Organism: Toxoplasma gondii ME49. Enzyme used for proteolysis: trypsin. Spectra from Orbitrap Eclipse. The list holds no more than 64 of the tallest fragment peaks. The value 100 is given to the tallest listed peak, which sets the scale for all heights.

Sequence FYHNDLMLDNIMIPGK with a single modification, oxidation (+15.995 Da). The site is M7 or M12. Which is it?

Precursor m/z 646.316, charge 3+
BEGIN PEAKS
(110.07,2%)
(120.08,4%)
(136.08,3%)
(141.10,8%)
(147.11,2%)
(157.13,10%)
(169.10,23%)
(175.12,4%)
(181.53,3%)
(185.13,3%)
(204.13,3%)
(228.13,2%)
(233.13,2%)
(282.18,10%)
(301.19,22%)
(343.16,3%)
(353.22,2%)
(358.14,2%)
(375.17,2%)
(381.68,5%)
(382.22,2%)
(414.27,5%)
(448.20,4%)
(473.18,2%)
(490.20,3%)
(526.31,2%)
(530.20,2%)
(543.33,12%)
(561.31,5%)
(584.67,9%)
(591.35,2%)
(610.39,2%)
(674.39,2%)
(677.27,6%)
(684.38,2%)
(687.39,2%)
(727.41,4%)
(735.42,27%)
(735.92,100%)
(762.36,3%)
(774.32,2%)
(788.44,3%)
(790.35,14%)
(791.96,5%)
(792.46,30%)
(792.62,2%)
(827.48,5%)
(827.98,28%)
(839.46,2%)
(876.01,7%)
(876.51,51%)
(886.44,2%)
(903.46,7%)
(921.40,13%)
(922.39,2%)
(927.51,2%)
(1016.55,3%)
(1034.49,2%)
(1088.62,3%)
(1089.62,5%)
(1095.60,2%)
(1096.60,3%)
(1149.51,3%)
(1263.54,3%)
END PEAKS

site: M12 | peptide: FYHNDLMLDNIM[+15.9949]IPGK. It is M12, and not M7, that fits y5 at 561.31, y8 at 903.46 and b7 at 921.40.

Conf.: very strong
Matched peaks: 110.07 [immonium H], 120.08 [immonium F], 136.08 [immonium Y], 147.11 [y1], 204.13 [y2], 301.19 [y3], 343.16 [internal NDL], 375.17 [internal NIM[+15.9949]], 414.27 [y4], 448.20 [b3], 490.20 [internal DNIM[+15.9949]], 530.20 [internal YHND], 561.31 [y5], 610.39 [y6-CH4SO], 674.39 [y6], 677.27 [b5], 762.36 [a6], 788.44 [y7], 790.35 [b6], 839.46 [y8-CH4SO], 886.44 [y8-NH3], 903.46 [y8], 921.40 [b7], 1016.55 [y9], 1034.49 [b8], 1149.51 [b9], 1263.54 [b10]
Likely co-fragmented peptide: ALPALPQRPTSFLPVTAR, charge 3, m/z 645.71; its peaks: 175.12 [y1], 185.13 [b2], 282.18 [b3], 353.22 [b4], 543.33 [y5], 1088.62 [y10]